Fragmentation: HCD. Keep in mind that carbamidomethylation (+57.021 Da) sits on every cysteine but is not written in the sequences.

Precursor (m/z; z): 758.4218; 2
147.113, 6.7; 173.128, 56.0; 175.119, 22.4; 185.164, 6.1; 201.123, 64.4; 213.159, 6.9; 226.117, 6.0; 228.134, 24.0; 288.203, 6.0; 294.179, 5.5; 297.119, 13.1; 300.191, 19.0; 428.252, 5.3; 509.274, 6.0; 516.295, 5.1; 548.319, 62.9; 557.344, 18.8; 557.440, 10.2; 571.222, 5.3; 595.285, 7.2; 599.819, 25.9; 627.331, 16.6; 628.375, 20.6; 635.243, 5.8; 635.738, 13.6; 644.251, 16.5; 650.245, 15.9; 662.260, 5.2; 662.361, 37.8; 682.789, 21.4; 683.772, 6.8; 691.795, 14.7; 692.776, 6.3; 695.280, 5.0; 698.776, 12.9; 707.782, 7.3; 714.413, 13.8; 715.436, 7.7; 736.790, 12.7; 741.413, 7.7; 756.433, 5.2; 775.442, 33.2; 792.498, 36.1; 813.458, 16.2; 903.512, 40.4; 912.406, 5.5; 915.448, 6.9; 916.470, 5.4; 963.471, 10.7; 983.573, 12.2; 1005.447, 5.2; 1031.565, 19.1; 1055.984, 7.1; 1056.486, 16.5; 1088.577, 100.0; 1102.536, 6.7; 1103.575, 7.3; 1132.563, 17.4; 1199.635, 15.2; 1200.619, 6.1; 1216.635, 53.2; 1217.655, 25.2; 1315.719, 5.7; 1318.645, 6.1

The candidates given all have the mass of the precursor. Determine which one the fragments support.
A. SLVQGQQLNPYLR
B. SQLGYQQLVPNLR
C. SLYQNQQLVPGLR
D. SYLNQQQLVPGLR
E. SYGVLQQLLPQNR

A

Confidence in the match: 90%
What each peak is: 173.128: a2, 175.119: y1, 185.164: internal LV-CO, 201.123: b2, 213.159: internal LV, 228.134: internal VQ, 288.203: y2, 300.191: b3, 428.252: b4, 516.295: y8^2+, 548.319: y4, 662.361: y5, 775.442: y6, 903.512: y7, 1031.565: y8, 1088.577: y9, 1199.635: y10-NH3, 1216.635: y10, 1315.719: y11